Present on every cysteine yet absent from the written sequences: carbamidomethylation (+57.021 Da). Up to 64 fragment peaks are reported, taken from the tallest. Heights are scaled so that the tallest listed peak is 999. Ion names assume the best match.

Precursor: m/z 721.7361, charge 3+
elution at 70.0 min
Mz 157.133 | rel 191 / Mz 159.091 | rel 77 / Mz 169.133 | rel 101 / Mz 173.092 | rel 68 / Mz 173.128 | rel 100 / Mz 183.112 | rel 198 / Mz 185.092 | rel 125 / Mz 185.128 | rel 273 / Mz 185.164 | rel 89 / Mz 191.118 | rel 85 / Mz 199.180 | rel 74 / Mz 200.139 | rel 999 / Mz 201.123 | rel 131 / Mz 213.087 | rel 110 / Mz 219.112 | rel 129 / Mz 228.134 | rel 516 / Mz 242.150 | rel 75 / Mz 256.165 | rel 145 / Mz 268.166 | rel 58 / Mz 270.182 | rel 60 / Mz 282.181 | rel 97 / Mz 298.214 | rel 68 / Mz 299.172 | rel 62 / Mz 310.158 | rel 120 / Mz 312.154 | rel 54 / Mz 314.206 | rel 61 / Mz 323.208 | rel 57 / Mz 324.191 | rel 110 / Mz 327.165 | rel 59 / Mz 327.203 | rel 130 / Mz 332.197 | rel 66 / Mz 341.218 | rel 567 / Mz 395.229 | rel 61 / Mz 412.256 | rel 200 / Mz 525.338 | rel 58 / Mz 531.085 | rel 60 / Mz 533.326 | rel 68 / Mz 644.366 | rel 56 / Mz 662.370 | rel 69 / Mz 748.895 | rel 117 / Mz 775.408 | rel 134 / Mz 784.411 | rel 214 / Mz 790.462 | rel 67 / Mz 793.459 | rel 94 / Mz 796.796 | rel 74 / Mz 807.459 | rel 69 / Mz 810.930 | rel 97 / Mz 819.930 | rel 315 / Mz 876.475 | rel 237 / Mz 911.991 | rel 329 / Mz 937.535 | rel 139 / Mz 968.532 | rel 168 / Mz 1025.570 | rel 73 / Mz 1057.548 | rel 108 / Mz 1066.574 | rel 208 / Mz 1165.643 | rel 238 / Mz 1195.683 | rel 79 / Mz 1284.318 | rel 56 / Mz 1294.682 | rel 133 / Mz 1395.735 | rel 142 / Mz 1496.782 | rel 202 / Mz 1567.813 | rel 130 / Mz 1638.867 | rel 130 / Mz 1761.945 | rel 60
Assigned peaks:
ion	m/z
y5	533.326
y6	662.370
y7	790.462
y8	937.535
y9	1066.574
y10	1165.643
y11	1294.682
y12	1395.735
y13	1496.782
y13(2+)	748.895
y14	1567.813
y14(2+)	784.411
y15	1638.867
y15(2+)	819.930
y16(2+)	876.475
y17(2+)	911.991
y18(2+)	968.532
b2	228.134
b3	341.218
b4	412.256
b5	525.338
y6-H2O	644.366
y14-H2O(2+)	775.408
y15-H2O(2+)	810.930
b3-H2O	323.208
b3-NH3	324.191
b4-NH3	395.229
a2	200.139
int LA-CO	157.133
int AT	173.092
int LA	185.128
int AIA	256.165
int LLA	298.214
int AIAA	327.203
Possible peptides: {"NLLAIAATTEVEFKEATTIK": "99%"}
Modifications: none | Chemical formula: C97H163N23O32 | Calculated mass: 2162.1835 Da | Matched intensity: 72% | Bond coverage: 14 of 19 | Protein match: Large ribosomal subunit protein uL10 (RpLP0, P19889) | Residues: 247-266 | Taxon: Drosophila melanogaster | Precursor neutral mass: 2162.186 Da | Order not fixed by the main ion series: N1-L2, A16-K20

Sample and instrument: Origin (species): Drosophila melanogaster. Protease for the digest: trypsin. The measurements used Orbitrap Eclipse as the mass spectrometer and HCD for fragmentation.